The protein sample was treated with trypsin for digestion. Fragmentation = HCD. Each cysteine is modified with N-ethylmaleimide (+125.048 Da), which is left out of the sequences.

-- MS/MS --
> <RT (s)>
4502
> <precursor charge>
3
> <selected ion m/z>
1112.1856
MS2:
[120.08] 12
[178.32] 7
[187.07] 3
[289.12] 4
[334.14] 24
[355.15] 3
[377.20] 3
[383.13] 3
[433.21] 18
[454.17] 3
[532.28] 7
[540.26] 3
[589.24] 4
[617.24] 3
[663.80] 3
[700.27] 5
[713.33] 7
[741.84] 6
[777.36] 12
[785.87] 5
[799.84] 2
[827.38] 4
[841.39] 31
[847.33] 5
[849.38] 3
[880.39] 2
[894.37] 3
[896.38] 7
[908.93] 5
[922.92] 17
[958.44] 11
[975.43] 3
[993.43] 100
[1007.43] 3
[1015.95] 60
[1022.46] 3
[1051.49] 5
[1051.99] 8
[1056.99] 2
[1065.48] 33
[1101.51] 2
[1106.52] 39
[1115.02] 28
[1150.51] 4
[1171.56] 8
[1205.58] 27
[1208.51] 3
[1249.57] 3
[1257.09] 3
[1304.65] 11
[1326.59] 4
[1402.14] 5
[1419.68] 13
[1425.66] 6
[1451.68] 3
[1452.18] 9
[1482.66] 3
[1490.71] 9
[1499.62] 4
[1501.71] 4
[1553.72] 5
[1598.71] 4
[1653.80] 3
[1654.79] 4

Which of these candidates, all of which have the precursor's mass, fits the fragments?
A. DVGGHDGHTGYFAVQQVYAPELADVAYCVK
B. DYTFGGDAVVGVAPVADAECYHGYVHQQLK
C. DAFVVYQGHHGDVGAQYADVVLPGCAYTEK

Candidate C.

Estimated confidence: 0.99
Assignments: F immonium 120.08, b_2 187.07, b_3 334.14, y_3 377.20, internal-PGC 383.13, b_4 433.21, internal-PGCA 454.17, b_5 532.28, y_4 540.26, internal-PGCAY 617.24, b_12++ 663.80, b_13++ 713.33, b_14++ 741.84, b_15++ 777.36, y_14++ 827.38, b_16++ 841.39, y_7 896.38, b_17++ 922.92, b_18++ 958.44, y_8-H2O 975.43, y_8 993.43, b_19-NH3++ 1007.43, b_19++ 1015.95, b_20++ 1065.48, y_9 1106.52, b_21++ 1115.02, b_22++ 1171.56, y_10 1205.58, y_11 1304.65, b_12 1326.59, y_25++ 1402.14, y_12 1419.68, b_13 1425.66, y_26++ 1451.68, y_26++ M+1 1452.18, b_14 1482.66, y_13 1490.71, b_15 1553.72, y_14 1653.80, y_14 M+1 1654.79